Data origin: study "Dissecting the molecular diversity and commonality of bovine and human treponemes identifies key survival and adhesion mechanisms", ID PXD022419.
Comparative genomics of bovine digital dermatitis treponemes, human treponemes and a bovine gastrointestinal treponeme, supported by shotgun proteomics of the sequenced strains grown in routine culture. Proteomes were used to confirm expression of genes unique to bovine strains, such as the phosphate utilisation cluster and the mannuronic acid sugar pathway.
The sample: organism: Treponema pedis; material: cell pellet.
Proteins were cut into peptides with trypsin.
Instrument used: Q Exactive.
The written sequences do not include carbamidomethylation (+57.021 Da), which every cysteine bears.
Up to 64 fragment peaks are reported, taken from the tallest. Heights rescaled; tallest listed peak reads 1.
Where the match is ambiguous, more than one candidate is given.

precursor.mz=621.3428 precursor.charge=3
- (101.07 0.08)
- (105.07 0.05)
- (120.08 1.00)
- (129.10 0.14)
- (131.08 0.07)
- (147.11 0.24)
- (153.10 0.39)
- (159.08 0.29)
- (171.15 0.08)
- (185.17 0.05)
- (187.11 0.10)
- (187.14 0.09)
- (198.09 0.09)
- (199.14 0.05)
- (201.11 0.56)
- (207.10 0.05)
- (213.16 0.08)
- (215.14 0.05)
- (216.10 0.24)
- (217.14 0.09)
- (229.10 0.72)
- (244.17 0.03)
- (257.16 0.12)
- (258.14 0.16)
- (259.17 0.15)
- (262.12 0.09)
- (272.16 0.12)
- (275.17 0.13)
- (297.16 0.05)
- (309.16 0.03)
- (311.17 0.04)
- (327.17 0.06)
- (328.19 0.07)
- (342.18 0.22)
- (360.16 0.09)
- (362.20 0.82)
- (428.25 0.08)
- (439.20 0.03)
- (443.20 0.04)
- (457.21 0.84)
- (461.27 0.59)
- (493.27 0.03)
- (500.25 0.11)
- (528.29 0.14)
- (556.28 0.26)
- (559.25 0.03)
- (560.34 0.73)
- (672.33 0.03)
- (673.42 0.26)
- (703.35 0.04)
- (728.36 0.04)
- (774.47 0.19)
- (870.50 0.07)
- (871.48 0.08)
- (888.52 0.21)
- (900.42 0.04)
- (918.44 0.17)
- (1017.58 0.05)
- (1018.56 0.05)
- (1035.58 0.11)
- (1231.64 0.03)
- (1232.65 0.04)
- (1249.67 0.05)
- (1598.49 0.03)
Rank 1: TGIPMIDVFNTLVVSQK
Probability: 99%
PTMs: none
Theoretical neutral mass: 1861.0019 Da
Explained intensity: 87%
Fragment matches: immonium F at 120.08 | int PMID at 457.21 | y3 at 362.20 | y5 at 560.34 | int PM at 229.10 | y4 at 461.27 | int PM-CO at 201.11 | b2 at 159.08 | int PMIDV at 556.28 | y6 at 673.42 | int NT at 216.10 | y1 at 147.11 | int IPM at 342.18 | y8 at 888.52 | y7 at 774.47 | y2-NH3 at 258.14 | y1-H2O at 129.10 | y2 at 275.17 | b3 at 272.16 | y2-H2O at 257.16 | y9 at 1035.58 | b5 at 500.25 | int VS at 187.11 | int FN at 262.12 | int NT-H2O at 198.09 | int TL-CO at 187.14 | int MID at 360.16 | int NTLV at 428.25 | immonium Q at 101.07 | y8-NH3 at 871.48 | int LV at 213.16 | int VV-CO at 171.15 | int IDV at 328.19 | y8-H2O at 870.50 | a2 at 131.08 | int TL at 215.14 | y11 at 1249.67 | y9-NH3 at 1018.56 | int VV at 199.14 | y9-H2O at 1017.58 | int LV-CO at 185.17 | int PMIDVF at 703.35 | b7 at 728.36 | y11-NH3 at 1232.65 | a3 at 244.17